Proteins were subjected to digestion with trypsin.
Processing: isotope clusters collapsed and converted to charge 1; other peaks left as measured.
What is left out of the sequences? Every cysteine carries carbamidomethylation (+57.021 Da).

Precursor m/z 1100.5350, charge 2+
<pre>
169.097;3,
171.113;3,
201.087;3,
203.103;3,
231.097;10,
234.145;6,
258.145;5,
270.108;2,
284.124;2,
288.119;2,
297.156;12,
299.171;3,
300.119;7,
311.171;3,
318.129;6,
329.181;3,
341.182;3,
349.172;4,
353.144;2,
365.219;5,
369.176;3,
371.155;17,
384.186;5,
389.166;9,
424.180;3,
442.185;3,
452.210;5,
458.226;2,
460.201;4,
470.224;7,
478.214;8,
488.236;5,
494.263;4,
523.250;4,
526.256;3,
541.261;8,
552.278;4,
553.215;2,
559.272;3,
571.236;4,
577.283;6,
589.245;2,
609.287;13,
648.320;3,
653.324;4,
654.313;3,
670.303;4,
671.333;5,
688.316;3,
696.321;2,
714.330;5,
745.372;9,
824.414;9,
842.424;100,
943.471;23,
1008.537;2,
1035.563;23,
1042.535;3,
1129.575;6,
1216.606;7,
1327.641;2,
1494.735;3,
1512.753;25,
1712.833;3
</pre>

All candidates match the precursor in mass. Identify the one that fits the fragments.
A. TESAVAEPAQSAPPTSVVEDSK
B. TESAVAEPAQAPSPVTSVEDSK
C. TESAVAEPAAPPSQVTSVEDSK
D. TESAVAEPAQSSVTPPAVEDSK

Pick D, TESAVAEPAQSSVTPPAVEDSK. A count of matched b and y ions gives 14 for A, 13 for B, 12 for C and 19 for D.

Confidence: 99%
Annotation: 842.424 y(8) | 1512.753 y(15) | 943.471 y(9) | 371.155 b(4)-H2O | 609.287 int(PPAVED) | 297.156 int(PAQ) | 231.097 b(2) | 824.414 y(8)-H2O | 745.372 y(7) | 389.166 b(4) | 478.214 y(4) | 541.261 b(6)-H2O | 470.224 b(5)-H2O | 1216.606 y(12) | 300.119 b(3)-H2O | 234.145 y(2) | 577.283 y(5) | 318.129 b(3) | 1129.575 y(11) | 384.186 int(PAQS) | 365.219 int(PPAV) | 488.236 b(5) | 258.145 int(SAV) | 494.263 int(PPAVE) | 349.172 y(3) | 460.201 y(4)-H2O | 670.303 b(7)-H2O | 559.272 b(6) | 1042.535 y(10) | 201.087 int(AE) | 1712.833 y(17) | 171.113 int(AV) | 169.097 int(PA) | 648.320 y(6) | 203.103 a(2) | 688.316 b(7) | 1494.735 y(15)-H2O | 329.181 int(SAVA) | 369.176 int(AEPA) | 288.119 int(ESA) | 1327.641 y(13)-NH3 | 270.108 int(ESA-H2O)